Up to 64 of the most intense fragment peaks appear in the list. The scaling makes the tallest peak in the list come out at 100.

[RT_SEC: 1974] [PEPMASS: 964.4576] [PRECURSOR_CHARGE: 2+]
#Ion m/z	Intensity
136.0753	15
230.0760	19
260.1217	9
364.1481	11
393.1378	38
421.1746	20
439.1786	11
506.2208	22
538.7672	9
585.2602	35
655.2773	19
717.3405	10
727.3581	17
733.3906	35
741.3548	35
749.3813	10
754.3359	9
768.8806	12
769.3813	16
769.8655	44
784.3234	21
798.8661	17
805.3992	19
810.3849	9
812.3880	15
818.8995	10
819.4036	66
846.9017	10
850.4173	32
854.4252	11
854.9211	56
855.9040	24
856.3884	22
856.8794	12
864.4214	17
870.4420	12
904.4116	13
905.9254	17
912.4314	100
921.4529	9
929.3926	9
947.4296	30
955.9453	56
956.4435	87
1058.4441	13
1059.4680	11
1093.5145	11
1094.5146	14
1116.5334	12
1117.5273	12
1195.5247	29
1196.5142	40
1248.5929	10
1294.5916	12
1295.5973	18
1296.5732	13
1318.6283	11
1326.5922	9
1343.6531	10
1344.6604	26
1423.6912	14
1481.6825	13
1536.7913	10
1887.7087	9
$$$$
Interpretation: NDYLKVHMDNIHGVADS (fairly confident)
Error: +5.8 ppm
Intensity explained: 35%
Observed mass: 1926.901 Da
Order taken from the database: N1-D2, M8-D9, N10-I11, H12-V14, D16-S17
Fragment ions:
- precursor-NH3 2+ iso1, 956.4435
- precursor-NH3 2+, 955.9453
- b3, 393.1378
- b6, 733.3906
- y6, 585.2602
- y11, 1195.5247
- b4, 506.2208
- b2, 230.0760
- y12 iso1, 1295.5973
- imm. Y, 136.0753
- y8, 812.3880
- y10, 1058.4441
- y12, 1294.5916
- b7, 870.4420
- b9 iso1, 1117.5273
- b9, 1116.5334
- b15 2+, 854.4252
- b14 2+, 818.8995
- b11, 1343.6531
- b14-NH3 2+, 810.3849
- b11-NH3, 1326.5922

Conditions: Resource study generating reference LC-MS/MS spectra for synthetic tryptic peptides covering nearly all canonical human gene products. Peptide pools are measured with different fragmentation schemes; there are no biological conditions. Sample conditions: run type: standard. The data were collected using HCD fragmentation. Origin: chemical peptide synthesis.